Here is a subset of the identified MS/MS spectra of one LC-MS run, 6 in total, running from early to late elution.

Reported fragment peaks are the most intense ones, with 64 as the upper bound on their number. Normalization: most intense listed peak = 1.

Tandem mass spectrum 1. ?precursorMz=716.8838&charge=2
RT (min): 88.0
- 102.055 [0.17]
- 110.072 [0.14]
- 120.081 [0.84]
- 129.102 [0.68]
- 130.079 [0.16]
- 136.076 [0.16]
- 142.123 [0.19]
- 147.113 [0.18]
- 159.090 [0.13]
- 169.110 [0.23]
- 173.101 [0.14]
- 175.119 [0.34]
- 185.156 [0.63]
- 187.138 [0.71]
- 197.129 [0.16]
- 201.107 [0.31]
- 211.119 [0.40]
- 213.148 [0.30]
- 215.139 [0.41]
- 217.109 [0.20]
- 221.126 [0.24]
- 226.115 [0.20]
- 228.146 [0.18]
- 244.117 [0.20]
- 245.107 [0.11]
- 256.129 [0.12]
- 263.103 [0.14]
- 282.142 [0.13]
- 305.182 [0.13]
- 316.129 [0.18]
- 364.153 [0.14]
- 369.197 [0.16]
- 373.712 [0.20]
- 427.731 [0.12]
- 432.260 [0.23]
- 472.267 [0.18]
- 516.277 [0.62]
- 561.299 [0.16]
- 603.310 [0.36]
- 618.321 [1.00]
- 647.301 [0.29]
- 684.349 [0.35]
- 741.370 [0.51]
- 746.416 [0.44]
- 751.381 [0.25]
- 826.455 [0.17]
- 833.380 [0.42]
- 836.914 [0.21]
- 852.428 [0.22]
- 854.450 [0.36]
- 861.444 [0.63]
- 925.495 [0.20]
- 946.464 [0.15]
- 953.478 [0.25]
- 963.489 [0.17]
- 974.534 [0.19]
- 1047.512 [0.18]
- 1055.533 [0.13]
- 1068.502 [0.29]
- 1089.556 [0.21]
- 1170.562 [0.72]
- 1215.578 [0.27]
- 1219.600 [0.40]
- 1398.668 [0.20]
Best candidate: LVTATLWGNEAEK isolated at M+1, 90%
Molecular formula: C64H102N16O21
Bonds covered: 6 of 12
Precursor neutral mass: 1431.753 Da (M+1 peak)
Order taken from the database: L1-V2, T3-A4, G8-E12
Assignments: 102.055 is imm(E), 129.102 is y1-H2O, 147.113 is y1, 159.090 is imm(W), 647.301 is y6, 833.380 is y7, 946.464 is y8, 1047.512 is y9, 1219.600 is y11

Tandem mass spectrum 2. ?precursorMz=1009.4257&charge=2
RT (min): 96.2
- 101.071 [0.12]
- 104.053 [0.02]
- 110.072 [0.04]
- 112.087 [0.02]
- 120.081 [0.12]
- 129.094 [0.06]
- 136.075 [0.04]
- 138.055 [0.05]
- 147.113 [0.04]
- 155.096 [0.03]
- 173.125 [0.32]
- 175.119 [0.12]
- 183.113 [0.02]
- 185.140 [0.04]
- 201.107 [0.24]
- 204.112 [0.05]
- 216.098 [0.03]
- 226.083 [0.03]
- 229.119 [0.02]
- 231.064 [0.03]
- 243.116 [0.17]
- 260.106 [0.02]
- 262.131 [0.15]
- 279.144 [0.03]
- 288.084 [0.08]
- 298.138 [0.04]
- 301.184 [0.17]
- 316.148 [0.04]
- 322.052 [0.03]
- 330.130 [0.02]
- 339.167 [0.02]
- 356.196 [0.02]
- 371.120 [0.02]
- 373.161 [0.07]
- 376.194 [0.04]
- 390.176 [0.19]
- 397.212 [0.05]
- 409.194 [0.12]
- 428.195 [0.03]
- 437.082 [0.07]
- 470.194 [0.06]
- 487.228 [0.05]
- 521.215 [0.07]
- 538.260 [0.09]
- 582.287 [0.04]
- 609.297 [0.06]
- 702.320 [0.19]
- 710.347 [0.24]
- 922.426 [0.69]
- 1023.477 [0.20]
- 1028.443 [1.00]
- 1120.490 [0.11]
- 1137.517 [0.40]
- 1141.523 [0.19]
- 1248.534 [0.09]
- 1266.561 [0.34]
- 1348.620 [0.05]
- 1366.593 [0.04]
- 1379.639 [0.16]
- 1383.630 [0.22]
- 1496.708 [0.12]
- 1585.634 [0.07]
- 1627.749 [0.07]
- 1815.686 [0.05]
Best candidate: TVDDGC(mmts)LENTPDTAEFSR isolated at M+2, 99%
Molecular formula: C81H126N22O34S2
Bonds covered: 10 of 17
Precursor neutral mass: 2016.837 Da (M+2 peak)
Order taken from the database: T1-D3, D4-C6, P11-D12, E15-S17
Assignments: 112.087 is imm(R-NH3), 120.081 is imm(F), 173.125 is a2, 175.119 is y1, 183.113 is b2-H2O, 216.098 is int. NT, 288.084 is int. DDG, 298.138 is b3-H2O, 316.148 is b3, 322.052 is int. DGC(mmts), 330.130 is int. VDD, 437.082 is int. DDGC(mmts), 470.194 is b5-H2O, 538.260 is y4, 609.297 is y5, 710.347 is y6, 922.426 is y8, 1023.477 is y9, 1120.490 is y10-NH3, 1137.517 is y10, 1248.534 is y11-H2O, 1266.561 is y11, 1379.639 is y12

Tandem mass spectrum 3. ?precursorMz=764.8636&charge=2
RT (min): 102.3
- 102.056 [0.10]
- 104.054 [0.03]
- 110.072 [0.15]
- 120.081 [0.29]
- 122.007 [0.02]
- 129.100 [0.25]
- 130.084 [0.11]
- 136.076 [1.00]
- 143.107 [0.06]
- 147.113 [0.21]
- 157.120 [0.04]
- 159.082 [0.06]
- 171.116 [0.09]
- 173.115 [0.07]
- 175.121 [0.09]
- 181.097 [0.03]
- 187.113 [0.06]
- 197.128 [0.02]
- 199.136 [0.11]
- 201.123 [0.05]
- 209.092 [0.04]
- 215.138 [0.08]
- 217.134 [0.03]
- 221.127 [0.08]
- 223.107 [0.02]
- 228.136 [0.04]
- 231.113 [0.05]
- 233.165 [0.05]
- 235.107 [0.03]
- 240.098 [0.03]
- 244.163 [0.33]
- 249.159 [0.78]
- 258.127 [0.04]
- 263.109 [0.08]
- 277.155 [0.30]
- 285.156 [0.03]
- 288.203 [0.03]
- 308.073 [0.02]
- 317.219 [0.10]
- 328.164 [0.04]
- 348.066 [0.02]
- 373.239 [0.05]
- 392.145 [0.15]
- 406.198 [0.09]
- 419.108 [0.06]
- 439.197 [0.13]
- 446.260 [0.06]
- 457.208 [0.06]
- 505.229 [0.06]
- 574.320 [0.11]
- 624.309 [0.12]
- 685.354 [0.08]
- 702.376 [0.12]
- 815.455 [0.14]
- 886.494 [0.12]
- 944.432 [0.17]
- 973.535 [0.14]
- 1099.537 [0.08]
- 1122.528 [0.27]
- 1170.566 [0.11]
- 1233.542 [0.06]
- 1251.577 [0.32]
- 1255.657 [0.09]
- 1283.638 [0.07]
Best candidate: YLEC(mmts)SALQQEGIK isolated at M+1, 99%
Molecular formula: C65H106N16O22S2
Bonds covered: 10 of 12
Precursor neutral mass: 1527.713 Da (M+1 peak)
Order taken from the database: Y1-L2, G11-I12
Assignments: 102.056 is imm(E), 136.076 is imm(Y), 147.113 is y1, 249.159 is a2, 277.155 is b2, 308.073 is int. C(mmts)SA, 317.219 is y3, 406.198 is b3, 446.260 is y4, 574.320 is y5, 685.354 is y6-NH3, 702.376 is y6, 815.455 is y7, 886.494 is y8, 973.535 is y9, 1122.528 is y10, 1251.577 is y11

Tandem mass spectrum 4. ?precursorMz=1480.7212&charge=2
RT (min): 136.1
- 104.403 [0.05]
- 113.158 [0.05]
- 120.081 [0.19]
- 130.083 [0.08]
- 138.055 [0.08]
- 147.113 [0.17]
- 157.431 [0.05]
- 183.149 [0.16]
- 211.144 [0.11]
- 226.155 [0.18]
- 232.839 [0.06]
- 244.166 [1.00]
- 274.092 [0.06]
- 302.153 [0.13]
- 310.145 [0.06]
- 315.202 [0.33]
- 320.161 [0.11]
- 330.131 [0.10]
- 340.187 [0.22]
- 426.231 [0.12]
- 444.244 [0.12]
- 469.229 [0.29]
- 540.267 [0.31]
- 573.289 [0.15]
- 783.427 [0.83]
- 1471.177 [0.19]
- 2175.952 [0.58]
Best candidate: ATFMVGSYGPRPEEYEFLTPIEEAPK isolated at M+2, 90%
Molecular formula: C136H200N30O42S
Bonds covered: 7 of 25
Precursor neutral mass: 2959.428 Da (M+2 peak)
Order taken from the database: A1-F3, M4-T19, P20-I21
Assignments: 120.081 is imm(F), 147.113 is y1, 183.149 is int. PI-CO, 211.144 is int. PI, 226.155 is y2-H2O, 244.166 is y2, 302.153 is b3-H2O, 315.202 is y3, 320.161 is b3, 330.131 is int. EEA, 340.187 is int. PIE, 426.231 is y4-H2O, 444.244 is y4, 469.229 is int. PIEE, 540.267 is int. PIEEA, 573.289 is y5, 783.427 is y7

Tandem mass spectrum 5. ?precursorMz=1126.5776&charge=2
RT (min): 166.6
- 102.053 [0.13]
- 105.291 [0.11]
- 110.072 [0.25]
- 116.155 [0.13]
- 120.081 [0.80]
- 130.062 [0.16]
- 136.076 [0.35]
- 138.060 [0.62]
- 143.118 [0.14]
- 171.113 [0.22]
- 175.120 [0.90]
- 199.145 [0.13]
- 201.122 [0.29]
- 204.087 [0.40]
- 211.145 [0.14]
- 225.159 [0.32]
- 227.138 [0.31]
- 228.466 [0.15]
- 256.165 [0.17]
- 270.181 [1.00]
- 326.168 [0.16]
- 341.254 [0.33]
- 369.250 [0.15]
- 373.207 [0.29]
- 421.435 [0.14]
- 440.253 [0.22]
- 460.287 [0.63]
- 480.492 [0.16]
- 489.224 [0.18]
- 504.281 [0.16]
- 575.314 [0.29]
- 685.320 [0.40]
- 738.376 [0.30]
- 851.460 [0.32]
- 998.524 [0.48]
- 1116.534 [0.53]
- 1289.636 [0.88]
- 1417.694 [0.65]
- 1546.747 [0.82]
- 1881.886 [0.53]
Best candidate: LGVVSTFEQYQFLYDTIAR isolated at M+2, 99%
Molecular formula: C105H156N24O31
Bonds covered: 12 of 18
Precursor neutral mass: 2251.141 Da (M+2 peak)
Order taken from the database: L1-G2, S5-F7, Y10-Q11, T16-A18
Assignments: 102.053 is imm(E), 120.081 is imm(F), 136.076 is imm(Y), 143.118 is a2, 171.113 is b2, 175.120 is y1, 199.145 is int. VV, 256.165 is int. GVV, 270.181 is b3, 341.254 is a4, 369.250 is b4, 460.287 is y4, 575.314 is y5, 738.376 is y6, 851.460 is y7, 998.524 is y8, 1289.636 is y10, 1417.694 is y11, 1546.747 is y12, 1881.886 is y15

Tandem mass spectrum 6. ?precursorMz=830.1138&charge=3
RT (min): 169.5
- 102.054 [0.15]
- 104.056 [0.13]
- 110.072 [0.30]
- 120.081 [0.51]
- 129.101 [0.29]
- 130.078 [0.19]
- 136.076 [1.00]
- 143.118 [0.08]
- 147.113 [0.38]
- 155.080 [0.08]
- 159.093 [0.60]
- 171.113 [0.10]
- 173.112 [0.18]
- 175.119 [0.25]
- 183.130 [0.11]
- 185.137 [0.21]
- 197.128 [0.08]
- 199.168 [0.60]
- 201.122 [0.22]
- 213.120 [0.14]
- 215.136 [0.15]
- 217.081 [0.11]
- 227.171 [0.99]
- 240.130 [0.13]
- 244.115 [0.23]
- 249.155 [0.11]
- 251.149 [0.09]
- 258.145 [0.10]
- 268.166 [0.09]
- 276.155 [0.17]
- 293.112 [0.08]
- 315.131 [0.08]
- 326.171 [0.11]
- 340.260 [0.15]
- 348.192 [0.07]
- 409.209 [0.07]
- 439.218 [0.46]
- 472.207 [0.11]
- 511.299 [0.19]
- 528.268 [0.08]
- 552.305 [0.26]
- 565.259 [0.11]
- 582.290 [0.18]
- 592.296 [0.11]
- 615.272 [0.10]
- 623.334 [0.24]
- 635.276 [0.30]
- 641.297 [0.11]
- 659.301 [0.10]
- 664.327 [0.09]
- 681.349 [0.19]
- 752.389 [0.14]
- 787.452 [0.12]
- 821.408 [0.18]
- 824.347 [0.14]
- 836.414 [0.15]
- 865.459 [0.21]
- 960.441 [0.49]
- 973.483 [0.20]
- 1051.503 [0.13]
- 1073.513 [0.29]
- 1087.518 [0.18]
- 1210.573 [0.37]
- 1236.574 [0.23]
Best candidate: ILIPGINEAVASVTDEELAIYEK isolated at M+1, 85% / ILIPGIN(deam)EAVASVTDEELAIYEK, 5%
Molecular formula: C112H183N25O38
Bonds covered: 9 of 22
Precursor neutral mass: 2487.320 Da (M+1 peak)
Order taken from the database: P4-V13, T14-E16, E17-L18
Assignments (top candidate): 102.054 is imm(E), 129.101 is y1-H2O, 136.076 is imm(Y), 147.113 is y1, 227.171 is b2, 258.145 is y2-H2O, 268.166 is int. IPG, 276.155 is y2, 315.131 is int. NEA, 340.260 is b3, 348.192 is int. AIY, 439.218 is y3, 552.305 is y4, 582.290 is int. PGINEA, 623.334 is y5, 865.459 is y7, 1210.573 is y10

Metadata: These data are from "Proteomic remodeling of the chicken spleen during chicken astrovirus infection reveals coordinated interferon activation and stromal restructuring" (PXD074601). Source organism: Gallus gallus. The sample: strain: specific-pathogen-free White Leghorn; material: spleen; time: 4 days post-infection. The proteins were cleaved with trypsin. Which instrument? Q Exactive.